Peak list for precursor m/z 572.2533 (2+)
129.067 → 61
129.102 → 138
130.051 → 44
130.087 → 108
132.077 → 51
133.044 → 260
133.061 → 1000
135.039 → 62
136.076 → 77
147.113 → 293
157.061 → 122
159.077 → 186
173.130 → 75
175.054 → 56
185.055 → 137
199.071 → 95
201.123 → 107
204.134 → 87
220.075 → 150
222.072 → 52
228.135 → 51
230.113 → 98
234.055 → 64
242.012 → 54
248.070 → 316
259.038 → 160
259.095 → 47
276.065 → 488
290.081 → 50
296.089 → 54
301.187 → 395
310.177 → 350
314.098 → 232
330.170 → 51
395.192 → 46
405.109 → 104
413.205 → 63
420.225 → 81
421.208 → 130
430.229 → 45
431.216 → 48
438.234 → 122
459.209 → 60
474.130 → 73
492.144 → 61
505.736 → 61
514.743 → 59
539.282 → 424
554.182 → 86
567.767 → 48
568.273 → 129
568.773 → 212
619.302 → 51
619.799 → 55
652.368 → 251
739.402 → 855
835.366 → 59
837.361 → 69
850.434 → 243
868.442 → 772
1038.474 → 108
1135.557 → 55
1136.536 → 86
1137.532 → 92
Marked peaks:
ion	m/z
y1	147.113
y2	310.177
y3	438.234
y4	539.282
y5	652.368
y6	739.402
y7	868.442
y8^2	514.743
b2	276.065
b3	405.109
b4	492.144
y1-H2O	129.102
y1-NH3	130.087
y3-H2O	420.225
y3-NH3	421.208
y7-H2O	850.434
y8-H2O^2	505.736
b2-NH3	259.038
b4-H2O	474.130
a2	248.070
int SL-CO	173.130
int SL	201.123
int TQ	230.113
int C[+57.0215]E	290.081
int SLTQ	430.229
int ESLT	431.216
imm(C(cam))	133.044
imm(Y)	136.076
Candidates: {"N[+0.9840]C[+57.0215]ESLTQYK": 0.99}
Calculated monoisotopic mass: 1142.4914 Da | Mass error: +0.6 ppm | Share of listed intensity explained: 58% | Bond coverage: 8 of 8 | Organism: Aspergillus oryzae | Observed mass: 1142.492 Da

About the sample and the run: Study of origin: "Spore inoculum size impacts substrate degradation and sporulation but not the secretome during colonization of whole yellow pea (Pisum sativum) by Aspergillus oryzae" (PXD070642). Species in the dataset: Lathyrus oleraceus and Aspergillus oryzae RIB40. Sample details: material: aqueous extract of colonized pea; time: 7 days; medium: whole yellow pea (solid-state fermentation). The peptides come from proteins digested with trypsin. For these measurements the instrument was Orbitrap Exploris 480.